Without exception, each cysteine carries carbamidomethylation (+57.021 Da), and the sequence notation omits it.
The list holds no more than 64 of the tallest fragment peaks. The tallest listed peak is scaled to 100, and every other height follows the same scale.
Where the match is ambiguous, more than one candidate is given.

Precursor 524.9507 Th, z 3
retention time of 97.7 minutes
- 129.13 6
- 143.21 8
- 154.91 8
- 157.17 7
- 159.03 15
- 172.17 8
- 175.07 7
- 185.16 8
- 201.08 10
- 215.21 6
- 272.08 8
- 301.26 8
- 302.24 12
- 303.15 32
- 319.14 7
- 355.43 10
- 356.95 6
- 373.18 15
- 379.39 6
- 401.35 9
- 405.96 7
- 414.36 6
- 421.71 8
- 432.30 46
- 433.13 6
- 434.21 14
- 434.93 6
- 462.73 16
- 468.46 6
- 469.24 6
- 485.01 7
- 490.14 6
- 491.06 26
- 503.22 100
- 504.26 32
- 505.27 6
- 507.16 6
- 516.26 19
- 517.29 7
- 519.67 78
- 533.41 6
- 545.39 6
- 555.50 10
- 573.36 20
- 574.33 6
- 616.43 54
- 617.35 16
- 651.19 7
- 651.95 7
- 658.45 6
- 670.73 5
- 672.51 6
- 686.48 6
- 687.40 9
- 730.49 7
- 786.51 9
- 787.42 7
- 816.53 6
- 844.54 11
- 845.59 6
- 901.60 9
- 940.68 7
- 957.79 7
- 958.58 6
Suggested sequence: TGLPGFVDGLLAEAGR (0.99)
Elemental formula: C70H113N19O22 | Bonds covered: 11 of 15 | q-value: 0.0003 | Source protein: Guanylate kinase (gmk, A0A1S1P5K1) | Species: Methylorubrum extorquens | Measured neutral mass: 1571.830 Da | Residues whose order the peaks leave open: T1-G2, P4-F6, A14-G15
Peak labels:
157.17  y1-H2O
159.03  b2
175.07  y1
215.21  y2-NH3
272.08  b3
303.15  y3
432.30  y4
433.13  y4 iso1
503.22  y5
504.26  y5 iso1
573.36  b6
616.43  y6
617.35  y6 iso1
672.51  b7
786.51  y8
844.54  b9
845.59  b9 iso1
901.60  y9

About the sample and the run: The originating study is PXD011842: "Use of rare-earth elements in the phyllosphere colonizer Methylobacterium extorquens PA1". Sample from Methylorubrum extorquens PA1. Recorded for this sample: strain: PA1; material: bacterial cells. Proteins were digested with trypsin. Measured on Orbitrap Fusion (HCD). Fragments were measured at unit resolution, so match them within 0.5 m/z.